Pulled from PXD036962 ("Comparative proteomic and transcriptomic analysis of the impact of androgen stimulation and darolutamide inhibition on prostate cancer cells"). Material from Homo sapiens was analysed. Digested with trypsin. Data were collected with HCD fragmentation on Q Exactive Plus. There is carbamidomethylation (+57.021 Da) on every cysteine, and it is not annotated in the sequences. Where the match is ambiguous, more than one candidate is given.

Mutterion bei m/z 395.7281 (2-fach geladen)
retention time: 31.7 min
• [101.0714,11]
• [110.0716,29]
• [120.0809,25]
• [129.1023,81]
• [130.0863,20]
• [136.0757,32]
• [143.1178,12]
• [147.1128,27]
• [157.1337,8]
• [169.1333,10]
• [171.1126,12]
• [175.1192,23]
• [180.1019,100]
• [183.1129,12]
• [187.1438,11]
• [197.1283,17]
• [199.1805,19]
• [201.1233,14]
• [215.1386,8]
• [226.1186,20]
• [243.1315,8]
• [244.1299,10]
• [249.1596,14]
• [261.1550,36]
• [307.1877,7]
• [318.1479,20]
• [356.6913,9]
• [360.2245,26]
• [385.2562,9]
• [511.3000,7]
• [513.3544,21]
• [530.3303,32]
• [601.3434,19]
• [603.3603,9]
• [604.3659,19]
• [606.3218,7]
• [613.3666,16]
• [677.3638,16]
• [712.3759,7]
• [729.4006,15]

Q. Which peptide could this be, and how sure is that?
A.
1. LM(ox)GIVNK	very high

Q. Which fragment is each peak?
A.
| m/z | ion |
|---|---|
| 129.1023 | y(1)-H2O |
| 130.0863 | y(1)-NH3 |
| 147.1128 | y(1) |
| 197.1283 | b(2)-CH4SO |
| 244.1299 | y(2)-NH3 |
| 261.1550 | y(2) |
| 318.1479 | b(3) |
| 360.2245 | y(3) |
| 530.3303 | y(5) |
| 613.3666 | y(6)-CH4SO |
| 677.3638 | y(6) |

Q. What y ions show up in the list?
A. y1, y2, y3, y5 and y6.

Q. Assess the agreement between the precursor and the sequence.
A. m/z (calc) = 395.7282; error = -0.3 ppm.